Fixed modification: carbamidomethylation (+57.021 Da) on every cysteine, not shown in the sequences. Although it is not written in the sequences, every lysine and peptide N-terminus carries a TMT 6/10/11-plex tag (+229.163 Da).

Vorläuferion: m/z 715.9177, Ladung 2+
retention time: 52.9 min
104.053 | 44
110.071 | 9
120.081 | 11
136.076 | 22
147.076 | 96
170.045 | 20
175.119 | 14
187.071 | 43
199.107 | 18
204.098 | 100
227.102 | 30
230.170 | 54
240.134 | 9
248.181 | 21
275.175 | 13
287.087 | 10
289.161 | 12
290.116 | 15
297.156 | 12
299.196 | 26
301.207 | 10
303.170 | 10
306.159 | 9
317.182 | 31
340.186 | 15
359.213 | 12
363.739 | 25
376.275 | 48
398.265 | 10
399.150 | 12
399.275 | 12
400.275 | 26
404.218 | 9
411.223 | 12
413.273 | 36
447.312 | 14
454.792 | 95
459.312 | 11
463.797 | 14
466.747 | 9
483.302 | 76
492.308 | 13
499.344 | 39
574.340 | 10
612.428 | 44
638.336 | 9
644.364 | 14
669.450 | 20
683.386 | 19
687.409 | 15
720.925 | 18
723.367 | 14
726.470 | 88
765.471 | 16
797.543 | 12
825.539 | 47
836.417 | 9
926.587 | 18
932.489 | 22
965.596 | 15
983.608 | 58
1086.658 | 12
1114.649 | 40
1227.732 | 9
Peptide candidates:
1. AVVLGGVTGMLGQ 0.99
Modified residues: only the fixed ones | Theoretical neutral mass: 1429.8166 Da | Cleavages seen: 12 of 12 | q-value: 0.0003 | From protein: dTDP-4-dehydrorhamnose reductase (rfbD, A0A6P1ZIN2) | Taxon: Oceanidesulfovibrio marinus | Neutral mass: 1429.821 Da | Residues whose order the peaks leave open: none
Peak annotations:
104.053: immonium M
147.076: y1
187.071: y2-17
204.098: y2
230.170: whole tag
290.116: internal-TGM
301.207: b1
317.182: y3
400.275: b2
499.344: b3
612.428: b4
669.450: b5
726.470: b6
797.543: a7
825.539: b7
926.587: b8
932.489: y10
965.596: b9-18
983.608: b9
1086.658: a10
1114.649: b10
1227.732: b11

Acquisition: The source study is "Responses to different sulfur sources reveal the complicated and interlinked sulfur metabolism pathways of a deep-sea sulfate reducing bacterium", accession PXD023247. Source organism: Oceanidesulfovibrio marinus. Sample conditions: run type: fraction series; strain: CS1; material: cells. Proteins were subjected to digestion with trypsin. Mass spectrometer Q Exactive Plus, fragmentation HCD.